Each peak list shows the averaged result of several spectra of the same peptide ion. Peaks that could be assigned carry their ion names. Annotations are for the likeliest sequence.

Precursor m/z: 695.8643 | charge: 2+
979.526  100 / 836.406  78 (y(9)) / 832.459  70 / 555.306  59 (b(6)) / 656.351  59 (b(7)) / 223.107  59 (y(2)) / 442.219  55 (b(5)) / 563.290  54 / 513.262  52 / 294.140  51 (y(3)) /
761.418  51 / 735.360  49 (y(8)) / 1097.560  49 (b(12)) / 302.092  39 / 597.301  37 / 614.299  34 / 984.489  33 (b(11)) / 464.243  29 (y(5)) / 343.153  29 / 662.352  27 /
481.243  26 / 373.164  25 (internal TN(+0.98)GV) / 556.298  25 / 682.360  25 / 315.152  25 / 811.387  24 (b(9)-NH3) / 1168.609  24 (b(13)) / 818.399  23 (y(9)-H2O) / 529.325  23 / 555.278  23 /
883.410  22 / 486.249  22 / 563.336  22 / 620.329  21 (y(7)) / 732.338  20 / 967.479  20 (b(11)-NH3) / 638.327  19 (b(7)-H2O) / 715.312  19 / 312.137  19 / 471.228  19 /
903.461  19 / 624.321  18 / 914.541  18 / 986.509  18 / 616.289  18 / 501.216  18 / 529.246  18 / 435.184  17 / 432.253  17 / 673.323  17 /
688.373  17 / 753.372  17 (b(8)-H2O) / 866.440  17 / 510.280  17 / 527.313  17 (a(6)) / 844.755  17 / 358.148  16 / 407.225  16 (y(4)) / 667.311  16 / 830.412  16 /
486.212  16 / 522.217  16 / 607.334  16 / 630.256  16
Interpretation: GVIDGITN(+0.98)GVGLAGF, very strong, 99%
Formula: C62H99N15O21
Theoretical neutral mass: 1389.7140 Da
Source protein: NAD(P)H-quinone oxidoreductase subunit 5, chloroplastic (ndhF, P46620)
Organism: Zea mays

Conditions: The biological source of the sample is Zea mays. Fragmented by CID.